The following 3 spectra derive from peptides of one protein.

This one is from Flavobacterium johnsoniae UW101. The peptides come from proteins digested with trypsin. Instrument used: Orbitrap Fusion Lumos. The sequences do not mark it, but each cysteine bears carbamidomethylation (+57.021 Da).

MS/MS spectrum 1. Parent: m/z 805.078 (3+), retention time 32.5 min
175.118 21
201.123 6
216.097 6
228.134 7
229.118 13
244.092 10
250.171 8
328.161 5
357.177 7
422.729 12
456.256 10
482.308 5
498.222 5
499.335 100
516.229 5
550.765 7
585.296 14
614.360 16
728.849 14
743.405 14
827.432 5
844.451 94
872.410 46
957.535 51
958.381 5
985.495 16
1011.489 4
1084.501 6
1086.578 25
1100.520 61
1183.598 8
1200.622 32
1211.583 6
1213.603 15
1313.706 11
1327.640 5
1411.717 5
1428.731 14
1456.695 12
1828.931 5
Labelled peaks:
ion	m/z
y4	499.335
y7	844.451
b10	1100.520
y8	957.535
b8	872.410
y10	1200.622
y9	1086.578
y1	175.118
b9	985.495
y5	614.360
b11	1213.603
y6	743.405
b13++	728.849
b5	585.296
y12	1428.731
internal VE	229.118
b13	1456.695
y7++	422.729
y11	1313.706
b4	456.256
internal NE	244.092
y10-NH3	1183.598
y4++	250.171
internal LN	228.134
internal LNE	357.177
b10++	550.765
internal VE-CO	201.123
internal NE-CO	216.097
y7-NH3	827.432
b12	1327.640
internal NNV	328.161
y4-NH3	482.308
y12-NH3	1411.717
y16	1828.931
Ranking:
#1 KNNVESAEIDLNEITEDPVKR	99%

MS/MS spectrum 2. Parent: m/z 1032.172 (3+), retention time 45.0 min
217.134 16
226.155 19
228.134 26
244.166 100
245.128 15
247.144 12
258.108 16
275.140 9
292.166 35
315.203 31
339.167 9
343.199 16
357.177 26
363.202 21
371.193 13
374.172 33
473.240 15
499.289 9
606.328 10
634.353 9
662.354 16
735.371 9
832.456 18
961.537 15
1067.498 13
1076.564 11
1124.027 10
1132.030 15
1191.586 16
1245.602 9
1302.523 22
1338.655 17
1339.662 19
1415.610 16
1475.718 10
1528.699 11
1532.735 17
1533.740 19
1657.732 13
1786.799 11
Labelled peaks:
ion	m/z
y2	244.166
b2	292.166
internal PFE	374.172
y3	315.203
internal GIG	228.134
internal EGIG	357.177
b3	363.202
y11 13C	1339.662
y13 13C	1533.740
y2-H2O	226.155
b8	832.456
y13	1532.735
y11	1338.655
b6	662.354
internal PF-CO	217.134
internal EQ	258.108
y10	1191.586
internal PFEV	473.240
internal PF	245.128
y8	961.537
y19++	1132.030
internal LEQ	371.193
b19++	1067.498
b10	1076.564
y12	1475.718
b20++	1124.027
y5	606.328
y6	735.371
b5++	275.140
a6	634.353
Ranking:
#1 YKAEGIGLPFEVEEGHFDDILEQYAPK	99%

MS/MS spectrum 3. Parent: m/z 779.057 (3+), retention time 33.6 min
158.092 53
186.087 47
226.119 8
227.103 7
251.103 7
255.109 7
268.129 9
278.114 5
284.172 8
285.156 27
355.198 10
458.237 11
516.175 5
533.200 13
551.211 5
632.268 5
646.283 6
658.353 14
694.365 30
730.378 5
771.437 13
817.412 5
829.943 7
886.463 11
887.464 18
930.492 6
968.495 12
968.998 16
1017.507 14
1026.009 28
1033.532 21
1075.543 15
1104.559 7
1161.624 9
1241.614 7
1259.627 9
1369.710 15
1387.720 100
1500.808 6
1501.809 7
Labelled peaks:
ion	m/z
y12	1387.720
a2	158.092
b2	186.087
y12++	694.365
y18++	1026.009
b3	285.156
y9	1033.532
y17++ 13C	968.998
y19++	1075.543
y12-H2O	1369.710
y6	658.353
y7	771.437
y17++	968.495
y4	458.237
y8	886.463
internal PEK	355.198
y10	1161.624
b3-NH3	268.129
y2	284.172
y13 13C	1501.809
y15++	829.943
internal PE	227.103
y13	1500.808
internal PEKFDL	730.378
internal YN	278.114
Ranking:
#1 NAVDYNGTIPEKFDLSISSHK	99%

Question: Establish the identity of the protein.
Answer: Candidate alpha,alpha-trehalase Glycoside hydrolase family 37 (Fjoh_1262, A5FKH1).

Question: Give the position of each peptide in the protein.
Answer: KNNVESAEIDLNEITEDPVKR (66-86), YKAEGIGLPFEVEEGHFDDILEQYAPK (300-326), NAVDYNGTIPEKFDLSISSHK (549-569).

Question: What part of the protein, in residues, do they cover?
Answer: The sequence coverage is 69 of 621 residues, equal to 11%.